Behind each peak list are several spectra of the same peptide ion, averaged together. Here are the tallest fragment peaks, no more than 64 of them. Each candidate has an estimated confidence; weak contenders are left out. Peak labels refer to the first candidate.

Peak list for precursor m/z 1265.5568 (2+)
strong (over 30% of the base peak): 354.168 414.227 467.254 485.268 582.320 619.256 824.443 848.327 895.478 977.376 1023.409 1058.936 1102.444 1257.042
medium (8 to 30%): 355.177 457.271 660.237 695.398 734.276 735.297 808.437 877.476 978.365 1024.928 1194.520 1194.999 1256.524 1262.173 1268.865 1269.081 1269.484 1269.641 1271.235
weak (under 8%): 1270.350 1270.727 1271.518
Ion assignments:
b5+	414.227
a6+	457.271
b6-H2O+	467.254
b6+	485.268
b7+	582.320
y5+	619.256
b8+	695.398
y6+	734.276
b9+	824.443
y7+	848.327
b10-H2O+	877.476
b10+	895.478
y8+	977.376
y8+ M+1	978.365
y18++	1023.409
y19++	1058.936
y20++	1102.444
y22++	1194.520
parent-H2O++	1256.524
parent-NH3++	1257.042
Suggested sequence: AAALSAPIEAGEEDDLENDGEEER (prob. 0.99)
Calculated monoisotopic mass: 2529.0991 Da
Bond coverage: 12 of 23
Order taken from the database: A3-L4, G11-L16, G20-R24

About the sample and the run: The biological material was derived from Zea mays. The peptide ions were fragmented by CID.